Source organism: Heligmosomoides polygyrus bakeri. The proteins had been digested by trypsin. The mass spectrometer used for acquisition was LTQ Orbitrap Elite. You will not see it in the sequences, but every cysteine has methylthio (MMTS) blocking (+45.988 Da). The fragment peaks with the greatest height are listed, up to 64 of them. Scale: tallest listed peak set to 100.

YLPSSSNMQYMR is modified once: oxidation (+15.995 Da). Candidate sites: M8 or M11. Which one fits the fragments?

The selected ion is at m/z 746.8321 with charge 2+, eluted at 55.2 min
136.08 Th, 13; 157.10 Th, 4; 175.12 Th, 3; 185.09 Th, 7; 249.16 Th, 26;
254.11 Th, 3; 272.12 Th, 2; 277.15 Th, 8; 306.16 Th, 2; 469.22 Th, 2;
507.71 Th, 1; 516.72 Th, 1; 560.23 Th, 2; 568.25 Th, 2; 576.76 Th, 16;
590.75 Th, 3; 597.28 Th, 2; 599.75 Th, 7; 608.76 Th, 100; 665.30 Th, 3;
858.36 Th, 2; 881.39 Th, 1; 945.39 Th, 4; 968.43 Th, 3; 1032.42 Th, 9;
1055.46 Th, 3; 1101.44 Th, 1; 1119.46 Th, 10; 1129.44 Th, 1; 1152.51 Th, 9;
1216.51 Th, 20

There is a fit between y2 at 306.16, y3 at 469.22 and y4 at 597.28 and M8, and none between y2 at 306.16, y3 at 469.22 and y4 at 597.28 and M11. The residue carrying it is M8: YLPSSSNM[Oxidation]QYMR.

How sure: 0.99
Marked peaks: 136.08 Imm-Y, 157.10 PS-CO internal, 185.09 PS internal, 249.16 a2, 254.11 PSS-H2O internal, 272.12 PSS internal, 306.16 y2, 469.22 y3, 507.71 y8-H2O++, 516.72 y8++, 560.23 y9++, 576.76 y10-CH4SO++, 597.28 y4, 599.75 y10-H2O++, 608.76 y10++, 665.30 y11++, 858.36 y6, 881.39 y7-CH4SO, 945.39 y7, 968.43 y8-CH4SO, 1032.42 y8, 1055.46 y9-CH4SO, 1101.44 y9-H2O, 1119.46 y9, 1152.51 y10-CH4SO, 1216.51 y10